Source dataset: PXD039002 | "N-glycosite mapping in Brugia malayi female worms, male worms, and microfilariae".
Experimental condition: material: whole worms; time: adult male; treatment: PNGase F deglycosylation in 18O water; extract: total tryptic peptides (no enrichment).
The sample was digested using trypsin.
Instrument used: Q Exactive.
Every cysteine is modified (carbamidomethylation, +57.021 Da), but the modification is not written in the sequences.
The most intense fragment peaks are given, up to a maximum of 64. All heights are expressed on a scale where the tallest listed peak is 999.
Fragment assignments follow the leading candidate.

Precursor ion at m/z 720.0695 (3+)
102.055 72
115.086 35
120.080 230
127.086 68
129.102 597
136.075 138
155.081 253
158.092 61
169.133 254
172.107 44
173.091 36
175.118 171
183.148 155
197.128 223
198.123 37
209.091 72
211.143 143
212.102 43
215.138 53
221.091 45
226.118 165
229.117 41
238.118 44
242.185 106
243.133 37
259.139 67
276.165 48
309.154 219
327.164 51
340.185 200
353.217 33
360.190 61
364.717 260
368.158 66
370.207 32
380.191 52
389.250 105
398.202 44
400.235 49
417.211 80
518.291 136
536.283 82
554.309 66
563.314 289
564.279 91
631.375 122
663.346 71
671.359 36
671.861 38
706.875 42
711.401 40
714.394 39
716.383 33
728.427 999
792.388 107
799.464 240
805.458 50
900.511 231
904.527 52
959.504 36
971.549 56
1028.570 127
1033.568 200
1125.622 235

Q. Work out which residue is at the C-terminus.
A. R, arginine.

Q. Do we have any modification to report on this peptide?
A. No, none.

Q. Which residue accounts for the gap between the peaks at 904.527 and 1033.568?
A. Here the gap is 129.041, a match for glutamate (E) with its residue mass of 129.043.

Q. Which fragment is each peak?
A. 102.06 is E immonium, 120.08 is F immonium, 127.09 is int PG-28, 136.08 is Y immonium, 155.08 is int PG, 158.09 is y1-17, 169.13 is int PV-28, 173.09 is int AT, 175.12 is y1, 197.13 is int PV, 211.14 is b4-17^2, 215.14 is int IT, 221.09 is int YG, 226.12 is int PGA, 229.12 is int VE, 242.19 is b2, 243.13 is int LE, 259.14 is y2-17, 276.17 is y2, 327.16 is int PGAT, 340.19 is int PLE, 360.19 is int PVY, 364.72 is y6^2, 368.16 is int YGF, 389.25 is y3, 398.20 is int PGATA, 400.24 is y7^2, 417.21 is int PVYG, 518.29 is y4, 554.31 is y11-18^2, 563.31 is y11^2, 564.28 is int PVYGF, 631.38 is y5, 663.35 is int PVYGFV, 671.36 is b13-18^2, 671.86 is b13-18^2 iso1, 706.88 is b14-18^2, 711.40 is y6-17, 714.39 is p-17^3, 728.43 is y6, 799.46 is y7, 805.46 is b7, 900.51 is y8, 904.53 is b8, 971.55 is y9, 1028.57 is y10, 1033.57 is b9, 1125.62 is y11

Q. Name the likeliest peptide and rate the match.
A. LKPVYGFVEPGATAPLEITR - confident, 99%

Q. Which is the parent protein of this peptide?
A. Major sperm protein (Bm1_55755, A0A1S0T0C8), residues 90 to 109.

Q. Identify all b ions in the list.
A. b2, b7, b8 and b9.

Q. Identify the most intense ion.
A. The ion at m/z 728.427 is y6, corresponding to the last 6 residues (PLEITR), charge 1+.